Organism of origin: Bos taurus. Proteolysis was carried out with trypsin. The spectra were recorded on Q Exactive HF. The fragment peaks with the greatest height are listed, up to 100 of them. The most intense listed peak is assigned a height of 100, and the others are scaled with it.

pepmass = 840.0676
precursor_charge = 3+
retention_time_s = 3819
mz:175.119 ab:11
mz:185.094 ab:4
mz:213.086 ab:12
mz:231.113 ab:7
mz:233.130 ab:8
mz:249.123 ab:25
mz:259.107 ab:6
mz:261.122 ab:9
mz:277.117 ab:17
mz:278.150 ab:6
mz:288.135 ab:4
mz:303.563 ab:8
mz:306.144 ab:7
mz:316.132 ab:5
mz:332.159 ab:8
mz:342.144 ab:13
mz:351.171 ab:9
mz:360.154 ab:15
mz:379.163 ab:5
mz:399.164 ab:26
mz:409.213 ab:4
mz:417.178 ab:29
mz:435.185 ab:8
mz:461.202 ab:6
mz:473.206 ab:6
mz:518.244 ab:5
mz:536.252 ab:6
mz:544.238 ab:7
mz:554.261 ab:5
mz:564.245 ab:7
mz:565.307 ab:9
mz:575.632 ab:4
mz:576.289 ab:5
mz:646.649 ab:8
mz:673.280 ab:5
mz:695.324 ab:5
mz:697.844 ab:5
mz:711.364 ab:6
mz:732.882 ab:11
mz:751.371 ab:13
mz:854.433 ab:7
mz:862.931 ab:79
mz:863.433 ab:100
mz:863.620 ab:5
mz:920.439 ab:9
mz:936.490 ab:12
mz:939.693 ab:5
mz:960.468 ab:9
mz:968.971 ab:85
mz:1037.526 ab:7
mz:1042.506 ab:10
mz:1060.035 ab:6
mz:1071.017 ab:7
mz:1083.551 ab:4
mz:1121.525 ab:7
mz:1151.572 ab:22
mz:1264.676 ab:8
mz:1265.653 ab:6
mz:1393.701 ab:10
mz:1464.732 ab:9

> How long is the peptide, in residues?
Peptide length = 23 residues.

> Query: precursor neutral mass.
2517.181 Da, i.e. (m/z − 1.00728) × 3.

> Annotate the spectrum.
175.119,y1
213.086,int. PD
249.123,a2
259.107,b2-H2O
261.122,int. PY
277.117,b2
288.135,int. FTG-H2O
306.144,int. FTG
332.159,int. PYA
360.154,b3-H2O
409.213,y3
417.178,b4-H2O
435.185,b4
461.202,int. PYAE
544.238,int. PDPYA
564.245,b5-H2O
565.307,y5
576.289,y11++
673.280,int. PDPYAE
732.882,y14++
751.371,y7
854.433,y16-NH3++
862.931,y16++
863.433,y16++ iso1
920.439,y17++
936.490,y9
960.468,y18-NH3++
968.971,y18++
1037.526,y10
1042.506,y19++
1071.017,y20++
1121.525,y21++
1151.572,y11
1264.676,y12
1393.701,y13
1464.732,y14

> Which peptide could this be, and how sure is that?
EFTGFPDPYAELNTGKGEGVAYR
Estimated confidence: confident

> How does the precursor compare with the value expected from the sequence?
The mass error is -0.1 ppm, as the calculated m/z is 840.0677.